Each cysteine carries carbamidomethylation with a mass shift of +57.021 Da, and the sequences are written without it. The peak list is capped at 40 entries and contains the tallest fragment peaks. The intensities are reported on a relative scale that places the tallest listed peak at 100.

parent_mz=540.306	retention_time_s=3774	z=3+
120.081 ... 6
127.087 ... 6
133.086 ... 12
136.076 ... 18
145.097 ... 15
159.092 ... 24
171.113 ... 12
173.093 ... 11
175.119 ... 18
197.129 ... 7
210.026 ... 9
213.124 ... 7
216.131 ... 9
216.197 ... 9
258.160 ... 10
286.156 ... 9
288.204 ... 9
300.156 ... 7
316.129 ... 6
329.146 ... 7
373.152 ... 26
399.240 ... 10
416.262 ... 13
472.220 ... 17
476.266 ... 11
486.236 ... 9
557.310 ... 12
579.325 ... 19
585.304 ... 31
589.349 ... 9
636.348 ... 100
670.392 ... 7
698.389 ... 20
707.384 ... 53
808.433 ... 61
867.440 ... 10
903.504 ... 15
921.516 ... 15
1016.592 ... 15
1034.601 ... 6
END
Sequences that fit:
1. IGEWVLLTAGYQLR, probability 0.99
Modified residues: none
Formula: C76H119N19O20
Theoretical neutral mass: 1617.8879 Da
Matched intensity: 85%
Bond coverage: 12 of 13
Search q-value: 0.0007
Protein's organism: Candidatus Nitrospira
Observed mass: 1617.896 Da
Residues the ladder does not order: I1-G2
Peak identities: y1 = 175.119 | y2 = 288.204 | y3 = 416.262 | y4 = 579.325 | y5 = 636.348 | y6 = 707.384 | y7 = 808.433 | y8 = 921.516 | y9 = 1034.601 | b2 = 171.113 | b3 = 300.156 | b4 = 486.236 | b5 = 585.304 | b6 = 698.389 | y3-NH3 = 399.240 | y8-H2O = 903.504 | y9-H2O = 1016.592 | a5 = 557.310 | a6 = 670.392 | internal-TA-CO = 145.097 | internal-TA = 173.093 | internal-WV-CO = 258.160 | internal-WV = 286.156 | internal-EW = 316.129 | internal-GEW = 373.152 | internal-GEWV = 472.220 | immonium Y = 136.076 | immonium W = 159.092

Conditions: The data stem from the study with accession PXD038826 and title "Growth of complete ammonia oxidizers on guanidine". The sample is from Candidatus Nitrospira inopinata. Cells lysed in urea/thiourea, reduced with DTT, alkylated with iodoacetamide, trypsin digested, desalted on C18 ZipTips; nanoLC-MS on Q Exactive HF, Orbitrap MS 350-1550 m/z at 120,000 resolution. The enzyme used for digestion was trypsin. Instrument: Q Exactive HF; fragmentation: HCD.